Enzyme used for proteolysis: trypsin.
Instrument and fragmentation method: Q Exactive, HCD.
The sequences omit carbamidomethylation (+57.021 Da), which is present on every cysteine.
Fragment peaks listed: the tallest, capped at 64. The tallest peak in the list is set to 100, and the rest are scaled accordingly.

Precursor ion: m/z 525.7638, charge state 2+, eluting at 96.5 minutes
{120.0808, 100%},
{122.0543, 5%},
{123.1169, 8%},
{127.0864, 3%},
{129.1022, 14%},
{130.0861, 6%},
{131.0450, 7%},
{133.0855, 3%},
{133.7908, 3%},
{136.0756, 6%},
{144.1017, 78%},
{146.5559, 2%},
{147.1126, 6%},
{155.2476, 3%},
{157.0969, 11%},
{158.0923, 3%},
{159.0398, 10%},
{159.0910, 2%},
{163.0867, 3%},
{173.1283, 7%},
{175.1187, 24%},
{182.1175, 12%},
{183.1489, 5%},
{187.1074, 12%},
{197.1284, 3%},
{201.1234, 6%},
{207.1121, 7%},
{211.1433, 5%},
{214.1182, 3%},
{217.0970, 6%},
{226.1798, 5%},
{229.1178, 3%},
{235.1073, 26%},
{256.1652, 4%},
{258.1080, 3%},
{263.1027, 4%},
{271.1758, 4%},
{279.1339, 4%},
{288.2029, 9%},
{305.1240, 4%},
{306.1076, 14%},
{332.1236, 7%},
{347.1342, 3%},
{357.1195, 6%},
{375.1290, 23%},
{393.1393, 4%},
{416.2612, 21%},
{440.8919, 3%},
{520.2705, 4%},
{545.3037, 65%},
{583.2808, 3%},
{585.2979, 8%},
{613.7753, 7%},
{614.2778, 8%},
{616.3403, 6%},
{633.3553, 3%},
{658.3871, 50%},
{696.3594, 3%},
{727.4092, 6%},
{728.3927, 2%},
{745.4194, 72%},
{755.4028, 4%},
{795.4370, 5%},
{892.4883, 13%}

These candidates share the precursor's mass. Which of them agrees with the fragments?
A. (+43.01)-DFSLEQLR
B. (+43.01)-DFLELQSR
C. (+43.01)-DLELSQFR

Choice A, (+43.01)-DFSLEQLR.

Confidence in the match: 0.85
Peak identities:
imm(F) 120.08
y6 745.42
y4 545.30
y5 658.39
int. FS 235.11
y1 175.12
b3-H2O 375.13
y3 416.26
b2 306.11
y7 892.49
b1 159.04
y2 288.20
a1 131.05
int. FS-CO 207.11
int. SL-CO 173.13
int. SL 201.12
y6-H2O 727.41
int. FS-H2O 217.10
b3 393.14
y2-NH3 271.18
int. EQ 258.11
y1-NH3 158.09
y6-NH3 728.39